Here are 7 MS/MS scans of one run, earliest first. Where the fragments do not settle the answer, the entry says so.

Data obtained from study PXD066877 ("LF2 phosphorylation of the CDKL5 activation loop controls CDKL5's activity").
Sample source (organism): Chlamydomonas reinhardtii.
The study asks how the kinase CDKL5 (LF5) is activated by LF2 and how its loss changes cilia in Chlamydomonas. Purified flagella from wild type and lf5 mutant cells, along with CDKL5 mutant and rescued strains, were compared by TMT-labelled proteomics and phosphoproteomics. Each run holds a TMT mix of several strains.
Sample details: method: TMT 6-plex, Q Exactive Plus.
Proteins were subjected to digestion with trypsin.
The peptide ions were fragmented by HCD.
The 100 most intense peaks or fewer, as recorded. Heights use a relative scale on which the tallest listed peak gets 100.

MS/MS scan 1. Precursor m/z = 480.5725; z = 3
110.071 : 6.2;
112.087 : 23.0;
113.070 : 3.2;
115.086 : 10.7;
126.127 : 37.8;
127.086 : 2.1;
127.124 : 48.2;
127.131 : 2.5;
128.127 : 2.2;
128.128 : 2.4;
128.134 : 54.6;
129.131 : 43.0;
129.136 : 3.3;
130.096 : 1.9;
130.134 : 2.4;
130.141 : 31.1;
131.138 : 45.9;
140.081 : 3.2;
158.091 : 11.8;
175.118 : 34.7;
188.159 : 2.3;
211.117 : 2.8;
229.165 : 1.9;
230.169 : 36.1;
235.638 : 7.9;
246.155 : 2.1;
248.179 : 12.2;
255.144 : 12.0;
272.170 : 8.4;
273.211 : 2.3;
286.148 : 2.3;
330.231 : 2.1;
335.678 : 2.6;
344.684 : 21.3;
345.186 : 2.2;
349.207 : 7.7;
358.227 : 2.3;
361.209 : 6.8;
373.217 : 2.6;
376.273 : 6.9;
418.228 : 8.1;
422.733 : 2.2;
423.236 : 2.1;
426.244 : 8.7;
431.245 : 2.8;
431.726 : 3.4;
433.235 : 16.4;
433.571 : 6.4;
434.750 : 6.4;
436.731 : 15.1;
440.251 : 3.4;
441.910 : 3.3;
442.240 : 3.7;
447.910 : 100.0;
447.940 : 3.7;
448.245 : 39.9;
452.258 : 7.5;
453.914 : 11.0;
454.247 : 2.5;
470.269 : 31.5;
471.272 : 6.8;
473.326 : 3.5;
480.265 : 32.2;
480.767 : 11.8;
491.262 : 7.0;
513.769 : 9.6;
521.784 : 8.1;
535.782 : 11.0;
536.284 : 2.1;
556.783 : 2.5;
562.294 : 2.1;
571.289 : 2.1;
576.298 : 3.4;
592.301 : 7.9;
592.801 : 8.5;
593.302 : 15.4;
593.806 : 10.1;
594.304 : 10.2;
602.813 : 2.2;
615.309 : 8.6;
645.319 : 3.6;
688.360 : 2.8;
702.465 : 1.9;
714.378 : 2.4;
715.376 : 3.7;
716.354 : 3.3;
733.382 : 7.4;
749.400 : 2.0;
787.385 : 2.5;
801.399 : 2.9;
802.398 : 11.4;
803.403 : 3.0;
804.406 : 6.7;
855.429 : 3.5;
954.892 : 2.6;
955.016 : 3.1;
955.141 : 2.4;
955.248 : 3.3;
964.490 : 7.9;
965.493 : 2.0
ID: [TMT6plex]-MGTGS[Phospho]ARPTPR - fairly confident
Peak labels:
- 175.118: y1
- 272.170: y2
- 373.217: y3
- 470.269: y4
- 235.638: y4^2
- 349.207: y6^2
- 361.209: b1
- 418.228: b2
- 576.298: b4
- 158.091: y1-NH3
- 255.144: y2-NH3
- 452.258: y4-H2O
- 491.262: y10-H3PO4^2
- 645.319: b5-H3PO4
- 716.354: b6-H3PO4
- 436.731: b7-H3PO4^2
- 535.782: b9-H3PO4^2
- 447.910: prec-H3PO4^3
- 426.244: ARPT internal
- 112.087: Imm-R-NH3
- 230.169: intact tag
- 126.127: tag reporter
- 127.124: tag reporter
- 127.131: tag reporter
- 128.127: tag reporter
- 128.128: tag reporter
- 128.134: tag reporter
- 129.131: tag reporter
- 129.136: tag reporter
- 130.134: tag reporter
- 130.141: tag reporter
- 131.138: tag reporter
- 448.245: prec-H3PO4^3+i
- 471.272: y4+i
- 536.284: b9-H3PO4^2+i

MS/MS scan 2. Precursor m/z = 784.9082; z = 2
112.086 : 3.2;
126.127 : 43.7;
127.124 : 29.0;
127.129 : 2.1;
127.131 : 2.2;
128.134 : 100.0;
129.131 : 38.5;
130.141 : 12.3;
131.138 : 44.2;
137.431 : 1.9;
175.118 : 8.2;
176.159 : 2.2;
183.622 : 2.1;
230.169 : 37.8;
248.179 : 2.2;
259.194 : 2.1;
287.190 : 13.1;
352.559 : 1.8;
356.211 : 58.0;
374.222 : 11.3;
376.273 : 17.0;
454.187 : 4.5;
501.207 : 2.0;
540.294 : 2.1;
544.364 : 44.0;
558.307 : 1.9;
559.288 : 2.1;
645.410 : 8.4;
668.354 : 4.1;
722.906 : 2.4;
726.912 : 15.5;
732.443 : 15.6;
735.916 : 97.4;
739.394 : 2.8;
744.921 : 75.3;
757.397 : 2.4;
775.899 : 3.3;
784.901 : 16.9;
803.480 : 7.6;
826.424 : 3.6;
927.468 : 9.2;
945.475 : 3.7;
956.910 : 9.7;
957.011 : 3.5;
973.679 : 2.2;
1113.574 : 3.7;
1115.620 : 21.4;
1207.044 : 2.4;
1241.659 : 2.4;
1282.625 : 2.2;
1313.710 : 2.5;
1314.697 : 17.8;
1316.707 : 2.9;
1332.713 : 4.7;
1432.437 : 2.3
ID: [TMT6plex]-GS[Phospho]PSQASTPAK[TMT6plex] - confident
Peak labels:
- 376.273: y1
- 544.364: y3
- 645.410: y4
- 732.443: y5
- 803.480: y6
- 1115.620: y9
- 558.307: y9^2
- 1282.625: y10
- 287.190: b1
- 454.187: b2
- 356.211: b2-H3PO4
- 540.294: b4-H3PO4
- 668.354: b5-H3PO4
- 739.394: b6-H3PO4
- 826.424: b7-H3PO4
- 927.468: b8-H3PO4
- 259.194: a1
- 735.916: prec-H3PO4^2
- 775.899: prec-H2O^2
- 784.901: prec^2
- 230.169: intact tag
- 126.127: tag reporter
- 127.124: tag reporter
- 127.129: tag reporter
- 127.131: tag reporter
- 128.134: tag reporter
- 129.131: tag reporter
- 130.141: tag reporter
- 131.138: tag reporter

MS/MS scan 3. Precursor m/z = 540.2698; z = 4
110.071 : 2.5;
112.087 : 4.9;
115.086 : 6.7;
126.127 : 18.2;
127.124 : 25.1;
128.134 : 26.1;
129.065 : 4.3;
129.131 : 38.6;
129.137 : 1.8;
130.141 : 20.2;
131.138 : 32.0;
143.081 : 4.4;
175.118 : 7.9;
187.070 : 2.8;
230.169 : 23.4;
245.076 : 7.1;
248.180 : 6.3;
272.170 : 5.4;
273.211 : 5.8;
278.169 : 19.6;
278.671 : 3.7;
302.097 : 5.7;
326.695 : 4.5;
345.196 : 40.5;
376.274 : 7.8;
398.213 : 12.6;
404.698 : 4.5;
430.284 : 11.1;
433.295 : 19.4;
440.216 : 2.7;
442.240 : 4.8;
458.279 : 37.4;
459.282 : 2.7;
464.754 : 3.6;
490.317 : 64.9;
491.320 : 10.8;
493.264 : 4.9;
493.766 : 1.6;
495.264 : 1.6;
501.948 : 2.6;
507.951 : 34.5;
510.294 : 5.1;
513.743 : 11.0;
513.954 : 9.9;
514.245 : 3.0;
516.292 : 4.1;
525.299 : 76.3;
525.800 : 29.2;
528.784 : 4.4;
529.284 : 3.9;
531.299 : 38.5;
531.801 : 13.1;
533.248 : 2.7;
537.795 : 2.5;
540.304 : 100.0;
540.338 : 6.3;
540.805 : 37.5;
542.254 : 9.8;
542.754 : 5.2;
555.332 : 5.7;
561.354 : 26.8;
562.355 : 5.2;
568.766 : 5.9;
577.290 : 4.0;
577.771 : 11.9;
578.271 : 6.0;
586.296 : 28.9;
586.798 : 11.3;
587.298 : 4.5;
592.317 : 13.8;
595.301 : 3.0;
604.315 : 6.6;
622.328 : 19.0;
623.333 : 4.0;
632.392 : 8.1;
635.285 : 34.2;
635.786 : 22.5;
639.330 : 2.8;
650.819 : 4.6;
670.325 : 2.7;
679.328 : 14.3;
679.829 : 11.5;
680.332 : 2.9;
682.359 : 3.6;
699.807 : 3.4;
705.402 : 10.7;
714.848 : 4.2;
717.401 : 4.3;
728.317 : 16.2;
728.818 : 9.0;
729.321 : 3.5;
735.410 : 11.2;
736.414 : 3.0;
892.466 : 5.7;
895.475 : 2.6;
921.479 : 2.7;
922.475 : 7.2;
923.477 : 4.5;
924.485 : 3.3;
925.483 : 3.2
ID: [TMT6plex]-RASTT[Phospho]AEGADEGAAAGGK[TMT6plex] - tentative or [TMT6plex]-RAST[Phospho]TAEGADEGAAAGGK[TMT6plex] - doubtful or [TMT6plex]-RAS[Phospho]TTAEGADEGAAAGGK[TMT6plex] - doubtful
Positional isomers that this scan does not fully resolve.
Peak labels (best match):
- 376.274: y1
- 433.295: y2
- 490.317: y3
- 561.354: y4
- 632.392: y5
- 513.743: b7^2
- 542.254: b8^2
- 577.771: b9^2
- 635.285: b10^2
- 699.807: b11^2
- 728.317: b12^2
- 404.698: b5-H2O^2
- 440.216: b6-H2O^2
- 464.754: b7-H3PO4^2
- 493.264: b8-H3PO4^2
- 533.248: b8-H2O^2
- 528.784: b9-H3PO4^2
- 568.766: b9-H2O^2
- 586.296: b10-H3PO4^2
- 650.819: b11-H3PO4^2
- 679.328: b12-H3PO4^2
- 714.848: b13-H3PO4^2
- 302.097: DEG internal
- 112.087: Imm-R-NH3
- 230.169: intact tag
- 126.127: tag reporter
- 127.124: tag reporter
- 128.134: tag reporter
- 129.131: tag reporter
- 129.137: tag reporter
- 130.141: tag reporter
- 131.138: tag reporter
- 491.320: y3+i
- 493.766: b8-H3PO4^2+i
- 514.245: b7^2+i
- 529.284: b9-H3PO4^2+i
- 542.754: b8^2+i
- 562.355: y4+i
- 578.271: b9^2+i
- 586.798: b10-H3PO4^2+i
- 587.298: b10-H3PO4^2+2i
- 635.786: b10^2+i
- 679.829: b12-H3PO4^2+i
- 680.332: b12-H3PO4^2+2i
- 728.818: b12^2+i
- 729.321: b12^2+2i

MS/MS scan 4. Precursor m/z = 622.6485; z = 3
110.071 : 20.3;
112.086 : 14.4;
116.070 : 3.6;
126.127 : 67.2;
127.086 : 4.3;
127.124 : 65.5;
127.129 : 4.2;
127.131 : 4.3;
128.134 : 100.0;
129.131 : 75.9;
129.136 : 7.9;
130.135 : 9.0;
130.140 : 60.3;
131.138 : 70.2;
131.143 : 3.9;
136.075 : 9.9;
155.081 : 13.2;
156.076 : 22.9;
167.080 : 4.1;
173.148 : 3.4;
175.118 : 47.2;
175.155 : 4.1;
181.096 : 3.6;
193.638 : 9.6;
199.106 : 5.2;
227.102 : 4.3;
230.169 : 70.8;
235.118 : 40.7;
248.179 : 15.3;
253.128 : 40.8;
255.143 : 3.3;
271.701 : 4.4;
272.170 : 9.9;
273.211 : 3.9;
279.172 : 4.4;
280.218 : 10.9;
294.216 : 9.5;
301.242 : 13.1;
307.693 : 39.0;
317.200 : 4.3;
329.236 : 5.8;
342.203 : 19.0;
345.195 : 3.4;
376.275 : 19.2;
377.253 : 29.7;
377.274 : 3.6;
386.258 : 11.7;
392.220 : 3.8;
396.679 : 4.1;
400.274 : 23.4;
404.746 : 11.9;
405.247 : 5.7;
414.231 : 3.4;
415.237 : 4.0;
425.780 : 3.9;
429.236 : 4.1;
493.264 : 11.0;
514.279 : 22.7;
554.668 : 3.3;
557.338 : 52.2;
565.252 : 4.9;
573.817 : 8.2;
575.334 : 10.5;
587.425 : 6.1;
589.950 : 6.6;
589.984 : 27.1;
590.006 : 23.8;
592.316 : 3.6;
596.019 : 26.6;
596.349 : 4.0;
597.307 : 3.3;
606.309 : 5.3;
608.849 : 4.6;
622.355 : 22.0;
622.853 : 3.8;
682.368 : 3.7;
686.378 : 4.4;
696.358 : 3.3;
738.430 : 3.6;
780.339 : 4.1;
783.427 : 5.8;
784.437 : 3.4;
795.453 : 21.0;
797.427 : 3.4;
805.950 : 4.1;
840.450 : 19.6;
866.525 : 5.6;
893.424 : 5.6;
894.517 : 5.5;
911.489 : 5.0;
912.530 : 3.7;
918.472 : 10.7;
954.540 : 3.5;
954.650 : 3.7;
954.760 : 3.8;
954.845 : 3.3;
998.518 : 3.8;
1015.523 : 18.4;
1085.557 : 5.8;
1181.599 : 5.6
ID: [TMT6plex]-RIDS[Phospho]SSAGPEPTLAR - confident
Peak labels:
- 175.118: y1
- 557.338: y5
- 279.172: y5^2
- 686.378: y6
- 783.427: y7
- 392.220: y7^2
- 840.450: y8
- 911.489: y9
- 998.518: y10
- 1085.557: y11
- 193.638: b1^2
- 307.693: b3^2
- 342.203: b4-H3PO4^2
- 429.236: b6-H3PO4^2
- 493.264: b8-H3PO4^2
- 606.309: b10-H3PO4^2
- 797.427: b14-H3PO4^2
- 589.984: prec-H3PO4^3
- 112.086: Imm-R-NH3
- 230.169: intact tag
- 126.127: tag reporter
- 127.124: tag reporter
- 127.129: tag reporter
- 127.131: tag reporter
- 128.134: tag reporter
- 129.131: tag reporter
- 129.136: tag reporter
- 130.135: tag reporter
- 130.140: tag reporter
- 131.138: tag reporter
- 131.143: tag reporter
- 784.437: y7+i

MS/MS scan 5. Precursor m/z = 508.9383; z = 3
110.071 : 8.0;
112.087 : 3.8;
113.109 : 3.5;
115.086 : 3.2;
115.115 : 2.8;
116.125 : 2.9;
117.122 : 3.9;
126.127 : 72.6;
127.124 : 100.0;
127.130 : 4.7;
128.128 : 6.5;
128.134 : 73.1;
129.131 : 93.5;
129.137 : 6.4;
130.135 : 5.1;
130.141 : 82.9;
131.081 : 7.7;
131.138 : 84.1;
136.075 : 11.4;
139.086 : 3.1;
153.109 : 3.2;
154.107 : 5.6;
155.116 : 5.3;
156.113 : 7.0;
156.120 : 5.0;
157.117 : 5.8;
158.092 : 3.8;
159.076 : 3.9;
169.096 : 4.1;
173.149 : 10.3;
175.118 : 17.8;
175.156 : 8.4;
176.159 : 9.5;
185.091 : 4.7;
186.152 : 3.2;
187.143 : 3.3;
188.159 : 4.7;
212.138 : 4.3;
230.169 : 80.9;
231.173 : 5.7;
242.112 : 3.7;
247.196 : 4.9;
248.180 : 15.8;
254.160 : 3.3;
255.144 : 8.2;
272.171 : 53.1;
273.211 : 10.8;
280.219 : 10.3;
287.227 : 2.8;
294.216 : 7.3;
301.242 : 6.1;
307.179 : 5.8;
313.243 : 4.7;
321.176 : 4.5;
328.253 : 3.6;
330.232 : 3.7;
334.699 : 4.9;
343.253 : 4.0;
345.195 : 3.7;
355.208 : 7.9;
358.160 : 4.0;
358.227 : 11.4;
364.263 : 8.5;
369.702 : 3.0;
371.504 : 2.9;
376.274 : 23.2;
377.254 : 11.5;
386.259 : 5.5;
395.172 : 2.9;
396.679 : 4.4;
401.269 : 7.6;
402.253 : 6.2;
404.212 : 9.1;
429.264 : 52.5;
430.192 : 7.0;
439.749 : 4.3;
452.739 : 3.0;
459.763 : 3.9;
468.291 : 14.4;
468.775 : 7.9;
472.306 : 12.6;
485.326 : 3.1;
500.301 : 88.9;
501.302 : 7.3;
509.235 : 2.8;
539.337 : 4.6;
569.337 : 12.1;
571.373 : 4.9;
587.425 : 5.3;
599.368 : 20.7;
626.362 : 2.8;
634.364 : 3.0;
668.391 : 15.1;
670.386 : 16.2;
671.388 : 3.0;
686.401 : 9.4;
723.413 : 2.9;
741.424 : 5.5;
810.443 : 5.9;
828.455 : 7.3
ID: [TMT6plex]-GAAAVSATTIT[Phospho]PR - confident
Peak labels:
- 175.118: y1
- 272.171: y2
- 358.227: b2
- 429.264: b3
- 500.301: b4
- 599.368: b5
- 686.401: b6
- 158.092: y1-NH3
- 254.160: y2-H2O
- 255.144: y2-NH3
- 355.208: y3-H3PO4
- 468.291: y4-H3PO4
- 569.337: y5-H3PO4
- 670.386: y6-H3PO4
- 741.424: y7-H3PO4
- 828.455: y8-H3PO4
- 668.391: b6-H2O
- 330.232: a2
- 401.269: a3
- 472.306: a4
- 571.373: a5
- 131.081: SA-CO internal
- 159.076: SA internal
- 112.087: Imm-R-NH3
- 230.169: intact tag
- 126.127: tag reporter
- 127.124: tag reporter
- 127.130: tag reporter
- 128.128: tag reporter
- 128.134: tag reporter
- 129.131: tag reporter
- 129.137: tag reporter
- 130.135: tag reporter
- 130.141: tag reporter
- 131.138: tag reporter
- 231.173: intact tag+i
- 501.302: b4+i
- 671.388: y6-H3PO4+i

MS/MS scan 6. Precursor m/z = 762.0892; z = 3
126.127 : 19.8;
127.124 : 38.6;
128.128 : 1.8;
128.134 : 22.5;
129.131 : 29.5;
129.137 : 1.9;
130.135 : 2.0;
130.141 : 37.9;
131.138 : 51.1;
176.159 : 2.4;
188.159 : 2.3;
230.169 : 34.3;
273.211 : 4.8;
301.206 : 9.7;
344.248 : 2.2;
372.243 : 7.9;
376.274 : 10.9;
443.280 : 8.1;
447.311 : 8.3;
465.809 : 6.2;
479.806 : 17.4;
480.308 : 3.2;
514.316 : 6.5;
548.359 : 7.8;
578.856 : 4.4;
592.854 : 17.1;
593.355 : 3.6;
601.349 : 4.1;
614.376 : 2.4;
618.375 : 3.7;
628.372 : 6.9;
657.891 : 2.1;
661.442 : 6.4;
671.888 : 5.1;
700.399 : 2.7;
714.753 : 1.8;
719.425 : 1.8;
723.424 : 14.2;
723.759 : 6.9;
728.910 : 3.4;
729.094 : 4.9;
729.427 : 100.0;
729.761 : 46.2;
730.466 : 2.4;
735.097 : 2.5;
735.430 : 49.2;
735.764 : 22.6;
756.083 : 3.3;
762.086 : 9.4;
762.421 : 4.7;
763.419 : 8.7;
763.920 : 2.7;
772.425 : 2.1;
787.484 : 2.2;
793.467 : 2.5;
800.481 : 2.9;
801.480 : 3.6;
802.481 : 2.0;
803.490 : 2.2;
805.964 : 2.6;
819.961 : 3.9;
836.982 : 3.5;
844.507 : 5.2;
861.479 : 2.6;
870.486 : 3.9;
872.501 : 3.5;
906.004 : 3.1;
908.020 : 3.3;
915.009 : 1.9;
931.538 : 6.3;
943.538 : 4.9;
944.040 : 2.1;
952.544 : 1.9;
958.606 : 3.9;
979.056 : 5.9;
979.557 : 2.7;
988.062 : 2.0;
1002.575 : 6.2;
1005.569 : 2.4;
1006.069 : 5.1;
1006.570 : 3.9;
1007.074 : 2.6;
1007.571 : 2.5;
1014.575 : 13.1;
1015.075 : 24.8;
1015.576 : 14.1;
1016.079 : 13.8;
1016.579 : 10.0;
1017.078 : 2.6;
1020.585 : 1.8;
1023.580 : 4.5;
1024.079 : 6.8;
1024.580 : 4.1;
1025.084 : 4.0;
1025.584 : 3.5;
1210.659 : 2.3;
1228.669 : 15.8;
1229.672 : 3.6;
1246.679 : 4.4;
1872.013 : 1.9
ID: [TMT6plex]-AAAASK[TMT6plex]PEASGGS[Phospho]LTAK[TMT6plex] - confident
Peak labels:
- 376.274: y1
- 447.311: y2
- 548.359: y3
- 661.442: y4
- 301.206: b1
- 372.243: b2
- 443.280: b3
- 514.316: b4
- 601.349: b5
- 958.606: b6
- 479.806: b6^2
- 592.854: b8^2
- 628.372: b9^2
- 671.888: b10^2
- 700.399: b11^2
- 728.910: b12^2
- 730.466: y5-H3PO4
- 787.484: y6-H3PO4
- 844.507: y7-H3PO4
- 931.538: y8-H3PO4
- 1002.575: y9-H3PO4
- 1228.669: y11-H3PO4
- 793.467: y12-H3PO4^2
- 836.982: y13-H3PO4^2
- 872.501: y14-H3PO4^2
- 908.020: y15-H3PO4^2
- 943.538: y16-H3PO4^2
- 819.961: b14-H3PO4^2
- 870.486: b15-H3PO4^2
- 906.004: b16-H3PO4^2
- 273.211: a1
- 344.248: a2
- 729.427: prec-H3PO4^3
- 756.083: prec-H2O^3
- 762.086: prec^3
- 230.169: intact tag
- 126.127: tag reporter
- 127.124: tag reporter
- 128.128: tag reporter
- 128.134: tag reporter
- 129.131: tag reporter
- 129.137: tag reporter
- 130.135: tag reporter
- 130.141: tag reporter
- 131.138: tag reporter
- 480.308: b6^2+i
- 593.355: b8^2+i
- 729.761: prec-H3PO4^3+i
- 762.421: prec^3+i
- 944.040: y16-H3PO4^2+i
- 1229.672: y11-H3PO4+i

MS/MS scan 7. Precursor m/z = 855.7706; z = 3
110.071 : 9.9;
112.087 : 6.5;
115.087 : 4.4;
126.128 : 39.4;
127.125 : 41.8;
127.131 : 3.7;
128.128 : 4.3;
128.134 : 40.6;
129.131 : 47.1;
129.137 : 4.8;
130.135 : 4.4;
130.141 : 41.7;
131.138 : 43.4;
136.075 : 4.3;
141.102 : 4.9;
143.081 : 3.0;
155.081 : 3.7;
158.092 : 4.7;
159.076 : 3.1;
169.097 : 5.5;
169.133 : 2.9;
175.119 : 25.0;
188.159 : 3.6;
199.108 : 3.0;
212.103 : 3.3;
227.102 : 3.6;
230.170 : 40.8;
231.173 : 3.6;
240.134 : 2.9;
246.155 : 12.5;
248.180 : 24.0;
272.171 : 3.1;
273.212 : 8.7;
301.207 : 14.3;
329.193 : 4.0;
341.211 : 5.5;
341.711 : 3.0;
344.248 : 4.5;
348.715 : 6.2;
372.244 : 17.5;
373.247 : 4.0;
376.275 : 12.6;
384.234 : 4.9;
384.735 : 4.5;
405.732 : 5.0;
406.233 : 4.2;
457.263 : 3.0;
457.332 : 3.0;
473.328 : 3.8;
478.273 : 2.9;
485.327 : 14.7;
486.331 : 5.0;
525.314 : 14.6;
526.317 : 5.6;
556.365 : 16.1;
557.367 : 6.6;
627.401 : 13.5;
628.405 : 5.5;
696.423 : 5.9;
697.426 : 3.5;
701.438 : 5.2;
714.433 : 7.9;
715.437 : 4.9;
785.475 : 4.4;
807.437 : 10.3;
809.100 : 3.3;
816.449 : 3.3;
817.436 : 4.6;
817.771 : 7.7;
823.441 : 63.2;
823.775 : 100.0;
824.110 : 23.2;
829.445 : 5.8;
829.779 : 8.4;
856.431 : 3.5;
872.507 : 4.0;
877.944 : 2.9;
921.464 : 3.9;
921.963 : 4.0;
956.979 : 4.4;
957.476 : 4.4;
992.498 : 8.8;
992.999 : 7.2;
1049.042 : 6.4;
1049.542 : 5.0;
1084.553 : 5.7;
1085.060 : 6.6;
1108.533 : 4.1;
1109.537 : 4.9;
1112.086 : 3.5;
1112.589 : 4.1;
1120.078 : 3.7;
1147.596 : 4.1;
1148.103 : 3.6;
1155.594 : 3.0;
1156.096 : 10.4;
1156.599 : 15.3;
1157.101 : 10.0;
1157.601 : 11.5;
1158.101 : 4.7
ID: [TMT6plex]-AALAASASTAGAGLGEEERPVT[Phospho]AR - confident
Peak labels:
- 175.119: y1
- 246.155: y2
- 301.207: b1
- 372.244: b2
- 485.327: b3
- 556.365: b4
- 627.401: b5
- 714.433: b6
- 785.475: b7
- 872.507: b8
- 158.092: y1-NH3
- 329.193: y3-H3PO4
- 525.314: y5-H3PO4
- 341.211: y6-H3PO4^2
- 405.732: y7-H3PO4^2
- 696.423: b6-H2O
- 273.212: a1
- 344.248: a2
- 457.332: a3
- 112.087: Imm-R-NH3
- 230.170: intact tag
- 126.128: tag reporter
- 127.125: tag reporter
- 127.131: tag reporter
- 128.128: tag reporter
- 128.134: tag reporter
- 129.131: tag reporter
- 129.137: tag reporter
- 130.135: tag reporter
- 130.141: tag reporter
- 131.138: tag reporter
- 231.173: intact tag+i
- 341.711: y6-H3PO4^2+i
- 373.247: b2+i
- 406.233: y7-H3PO4^2+i
- 486.331: b3+i
- 526.317: y5-H3PO4+i
- 557.367: b4+i
- 628.405: b5+i
- 697.426: b6-H2O+i
- 715.437: b6+i